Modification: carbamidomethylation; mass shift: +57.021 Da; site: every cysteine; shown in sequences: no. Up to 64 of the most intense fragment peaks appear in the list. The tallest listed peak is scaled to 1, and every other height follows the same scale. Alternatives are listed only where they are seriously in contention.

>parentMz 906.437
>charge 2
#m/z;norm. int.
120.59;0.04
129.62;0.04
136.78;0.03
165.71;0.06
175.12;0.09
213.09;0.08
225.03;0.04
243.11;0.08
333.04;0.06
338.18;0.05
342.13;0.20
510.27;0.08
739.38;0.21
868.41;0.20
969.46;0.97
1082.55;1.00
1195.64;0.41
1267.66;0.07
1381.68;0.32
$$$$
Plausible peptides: {"ETEADALLTETQTAYR": "very strong, 99%"}
Modifications: none
Chemical formula: C76H122N20O31
Theoretical neutral mass: 1810.8585 Da
Precursor neutral mass: 1810.859 Da
Assignments:
175.12,y1
338.18,y2
510.27,y4
739.38,y6
868.41,y7
969.46,y8
1082.55,y9
1195.64,y10
1381.68,y12
213.09,b2-H2O
342.13,b3-H2O

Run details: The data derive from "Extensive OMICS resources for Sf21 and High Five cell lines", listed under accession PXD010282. Species in the dataset: Spodoptera frugiperda and Trichoplusia ni. Sample conditions: strain: High Five; material: cells; extract: tryptic peptides, high pH reversed-phase prefractionated; method: MaxQuant Andromeda peak list, HCD FTMS. The digesting enzyme was trypsin. Note that fragments of known charge are reported as if singly charged.